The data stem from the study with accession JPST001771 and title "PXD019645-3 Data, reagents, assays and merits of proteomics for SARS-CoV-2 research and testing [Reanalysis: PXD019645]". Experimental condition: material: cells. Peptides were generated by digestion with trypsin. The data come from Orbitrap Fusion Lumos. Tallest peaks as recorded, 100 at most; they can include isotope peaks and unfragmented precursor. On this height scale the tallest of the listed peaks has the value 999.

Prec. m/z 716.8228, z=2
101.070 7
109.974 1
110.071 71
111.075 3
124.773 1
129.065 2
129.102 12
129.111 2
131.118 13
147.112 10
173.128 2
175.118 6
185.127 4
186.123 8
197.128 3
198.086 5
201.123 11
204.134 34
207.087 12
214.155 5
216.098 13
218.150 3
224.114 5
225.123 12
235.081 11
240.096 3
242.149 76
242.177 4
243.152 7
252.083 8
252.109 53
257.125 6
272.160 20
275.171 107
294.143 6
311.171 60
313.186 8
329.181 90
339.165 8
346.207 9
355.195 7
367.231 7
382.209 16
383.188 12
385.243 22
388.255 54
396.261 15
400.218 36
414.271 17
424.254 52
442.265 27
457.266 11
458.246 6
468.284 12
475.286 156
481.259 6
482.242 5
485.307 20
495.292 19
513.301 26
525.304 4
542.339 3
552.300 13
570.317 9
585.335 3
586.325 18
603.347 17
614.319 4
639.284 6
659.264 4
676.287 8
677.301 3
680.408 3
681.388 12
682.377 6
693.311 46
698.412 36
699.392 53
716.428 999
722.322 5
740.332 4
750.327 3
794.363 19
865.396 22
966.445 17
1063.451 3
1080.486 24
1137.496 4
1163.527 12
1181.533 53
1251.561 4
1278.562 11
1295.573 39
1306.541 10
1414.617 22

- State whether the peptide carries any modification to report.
  Yes, the peptide carries carbamidomethylation on C10.

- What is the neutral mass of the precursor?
  A neutral mass of 1431.631 Da follows from (m/z − 1.00728) × 2.

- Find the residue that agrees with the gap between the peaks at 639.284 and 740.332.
  Measured gap 101.048 versus residue mass 101.048: a match to threonine (T).

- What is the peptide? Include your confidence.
  HNTNTATPFC[Carbamidomethyl]NR
ID confidence: 0.99

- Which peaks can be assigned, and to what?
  {"110.071": "immonium H", "1181.533": "y10", "252.109": "b2", "693.311": "y5", "1295.573": "y11", "1080.486": "y9", "865.396": "y7", "794.363": "y6", "966.445": "y8", "1163.527": "y10-H2O", "235.081": "b2-NH3", "1278.562": "y11-NH3", "676.287": "y5-NH3", "175.118": "y1", "639.284": "b6", "722.322": "b7-H2O", "224.114": "a2", "740.332": "b7", "1063.451": "y9-NH3", "111.075": "immonium H iso1"}